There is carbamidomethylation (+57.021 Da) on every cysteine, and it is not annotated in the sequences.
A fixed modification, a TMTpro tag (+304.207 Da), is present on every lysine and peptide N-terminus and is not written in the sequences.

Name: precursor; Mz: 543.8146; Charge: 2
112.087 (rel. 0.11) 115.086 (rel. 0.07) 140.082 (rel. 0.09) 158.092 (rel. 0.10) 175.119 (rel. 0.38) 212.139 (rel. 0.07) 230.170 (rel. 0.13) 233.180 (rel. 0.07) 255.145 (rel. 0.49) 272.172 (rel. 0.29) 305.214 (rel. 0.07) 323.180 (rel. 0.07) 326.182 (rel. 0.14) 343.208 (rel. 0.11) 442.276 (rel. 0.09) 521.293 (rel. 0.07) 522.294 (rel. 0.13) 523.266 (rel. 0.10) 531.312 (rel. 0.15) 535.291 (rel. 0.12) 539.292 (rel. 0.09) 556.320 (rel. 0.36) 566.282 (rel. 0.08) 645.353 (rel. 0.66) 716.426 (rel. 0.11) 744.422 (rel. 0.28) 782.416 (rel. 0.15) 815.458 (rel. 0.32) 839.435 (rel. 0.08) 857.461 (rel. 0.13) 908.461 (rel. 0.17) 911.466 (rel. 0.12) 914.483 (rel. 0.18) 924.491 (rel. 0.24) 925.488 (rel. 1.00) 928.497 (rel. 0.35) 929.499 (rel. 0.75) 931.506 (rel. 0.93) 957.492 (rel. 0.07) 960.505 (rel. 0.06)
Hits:
#1 PENVAPR: near certain
Modified residues: only the fixed ones | Theoretical neutral mass: 1085.6154 Da | Precursor mass error: -0.7 ppm | Backbone bonds with an ion: 5 of 6 | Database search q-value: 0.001 | Stretches of unproven order: P1-E2
Fragment annotation: 175.119 is y1 +R, 272.172 is y2 +P, 343.208 is y3 +A, 442.276 is y4 +V, 556.320 is y5 +N, 531.312 is b2 +PE, 645.353 is b3 +N, 744.422 is b4 +V, 815.458 is b5 +A, 158.092 is y1-NH3, 255.145 is y2-NH3, 326.182 is y3-NH3, 539.292 is y5-NH3, 716.426 is a4, 112.087 is imm. R-NH3, 305.214 is cleaved tag

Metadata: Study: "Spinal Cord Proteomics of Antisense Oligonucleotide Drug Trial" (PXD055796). Source species: Homo sapiens. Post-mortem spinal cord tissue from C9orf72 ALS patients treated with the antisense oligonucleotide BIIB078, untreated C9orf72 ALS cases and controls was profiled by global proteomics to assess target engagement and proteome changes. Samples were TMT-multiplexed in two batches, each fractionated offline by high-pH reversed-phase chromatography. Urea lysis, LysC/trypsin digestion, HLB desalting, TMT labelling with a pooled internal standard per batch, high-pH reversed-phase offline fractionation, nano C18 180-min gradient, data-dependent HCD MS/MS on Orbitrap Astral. Sample conditions: run type: fraction series; material: spinal cord tissue; extract: high-pH reversed-phase peptide fraction; fraction: 55. Digestion: trypsin. Recorded with HCD fragmentation (instrument: Orbitrap Astral).